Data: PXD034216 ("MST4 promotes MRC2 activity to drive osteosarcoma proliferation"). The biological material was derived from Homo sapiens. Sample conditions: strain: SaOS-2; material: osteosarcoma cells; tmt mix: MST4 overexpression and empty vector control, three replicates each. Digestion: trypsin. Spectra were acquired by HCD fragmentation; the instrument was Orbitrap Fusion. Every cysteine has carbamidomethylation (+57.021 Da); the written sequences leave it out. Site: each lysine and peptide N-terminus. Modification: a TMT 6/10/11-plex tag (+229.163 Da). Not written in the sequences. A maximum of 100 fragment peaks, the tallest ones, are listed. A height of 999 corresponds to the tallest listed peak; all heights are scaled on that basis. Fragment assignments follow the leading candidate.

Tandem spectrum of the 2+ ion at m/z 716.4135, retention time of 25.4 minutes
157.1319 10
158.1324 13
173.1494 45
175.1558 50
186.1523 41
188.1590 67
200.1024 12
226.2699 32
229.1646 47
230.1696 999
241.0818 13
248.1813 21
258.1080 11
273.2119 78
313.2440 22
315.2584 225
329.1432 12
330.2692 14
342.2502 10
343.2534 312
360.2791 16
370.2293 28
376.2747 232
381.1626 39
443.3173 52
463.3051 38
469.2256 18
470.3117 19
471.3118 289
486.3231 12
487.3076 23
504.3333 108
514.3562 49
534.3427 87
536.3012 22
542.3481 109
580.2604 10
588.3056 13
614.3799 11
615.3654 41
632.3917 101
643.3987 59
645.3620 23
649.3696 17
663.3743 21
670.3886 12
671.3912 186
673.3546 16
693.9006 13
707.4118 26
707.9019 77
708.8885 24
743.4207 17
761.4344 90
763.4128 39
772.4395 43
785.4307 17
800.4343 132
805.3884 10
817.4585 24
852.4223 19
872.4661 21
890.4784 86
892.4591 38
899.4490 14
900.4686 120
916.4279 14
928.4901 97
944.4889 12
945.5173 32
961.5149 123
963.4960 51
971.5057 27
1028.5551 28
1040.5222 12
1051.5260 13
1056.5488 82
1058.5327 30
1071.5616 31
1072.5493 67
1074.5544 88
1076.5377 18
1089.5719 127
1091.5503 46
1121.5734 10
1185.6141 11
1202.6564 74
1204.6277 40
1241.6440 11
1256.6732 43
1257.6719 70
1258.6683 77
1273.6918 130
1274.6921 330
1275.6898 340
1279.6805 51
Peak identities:
y1 +K	376.27
y2 +Q	504.33
y3 +Q	632.39
y4 +E	761.43
y5 +E	890.48
y6 +A	961.51
y7 +Q	1089.57
b1 +L	343.25
b2 +Q	471.31
b3 +A	542.35
b4 +E	671.39
b5 +E	800.43
b6 +Q	928.49
b7 +Q	1056.55
y2-H2O	486.32
y2-NH3	487.31
y3-H2O	614.38
y3-NH3	615.37
y4-H2O	743.42
y5-H2O	872.47
y6-NH3	944.49
y7-H2O	1071.56
y7-NH3	1072.55
a1	315.26
a2	443.32
a3	514.36
a4	643.40
a5	772.44
a7	1028.56
prec-H2O++	707.41
prec-NH3++	707.90
QA internal	200.10
EQ internal	258.11
QAE internal	329.14
intact tag	230.17
Sequences that fit: {"LQAEEQQK": "high"}
PTMs: only the fixed ones
Precursor error: -0.7 ppm
Intensity explained: 59%
Cleavages seen: 7 of 7
Source protein: Vang-like protein 1 (VANGL1, Q8TAA9)
Protein positions: 375-382
Species: Homo sapiens